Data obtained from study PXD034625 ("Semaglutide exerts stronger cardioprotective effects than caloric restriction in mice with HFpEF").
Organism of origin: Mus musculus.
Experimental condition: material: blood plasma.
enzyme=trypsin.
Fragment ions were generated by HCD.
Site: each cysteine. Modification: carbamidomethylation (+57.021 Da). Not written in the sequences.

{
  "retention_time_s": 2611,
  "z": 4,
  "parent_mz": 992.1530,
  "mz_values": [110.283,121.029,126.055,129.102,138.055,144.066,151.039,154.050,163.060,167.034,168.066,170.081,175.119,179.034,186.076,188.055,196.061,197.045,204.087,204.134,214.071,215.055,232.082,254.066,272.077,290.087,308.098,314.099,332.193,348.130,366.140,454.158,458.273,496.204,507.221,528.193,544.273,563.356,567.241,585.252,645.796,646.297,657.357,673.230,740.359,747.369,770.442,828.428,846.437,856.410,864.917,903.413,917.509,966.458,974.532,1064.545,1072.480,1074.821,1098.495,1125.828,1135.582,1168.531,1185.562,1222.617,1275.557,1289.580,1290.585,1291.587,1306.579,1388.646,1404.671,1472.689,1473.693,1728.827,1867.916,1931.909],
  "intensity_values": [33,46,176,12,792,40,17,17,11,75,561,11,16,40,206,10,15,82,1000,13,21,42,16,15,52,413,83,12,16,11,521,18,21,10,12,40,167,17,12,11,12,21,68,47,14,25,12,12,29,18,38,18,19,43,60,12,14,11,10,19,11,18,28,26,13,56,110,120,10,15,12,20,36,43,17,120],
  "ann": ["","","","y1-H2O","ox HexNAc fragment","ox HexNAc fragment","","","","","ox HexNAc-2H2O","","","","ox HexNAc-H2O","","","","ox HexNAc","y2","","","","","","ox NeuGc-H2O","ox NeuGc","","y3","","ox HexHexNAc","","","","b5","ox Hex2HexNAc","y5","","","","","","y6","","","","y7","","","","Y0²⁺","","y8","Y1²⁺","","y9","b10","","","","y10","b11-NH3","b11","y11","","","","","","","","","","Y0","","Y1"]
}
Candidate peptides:
- YTGN(+2236.76)ASAM(+15.99)FILPDQGK [strong]
Theoretical neutral mass: 3964.5811 Da
Mass error: +0.4 ppm
Matched intensity: 74%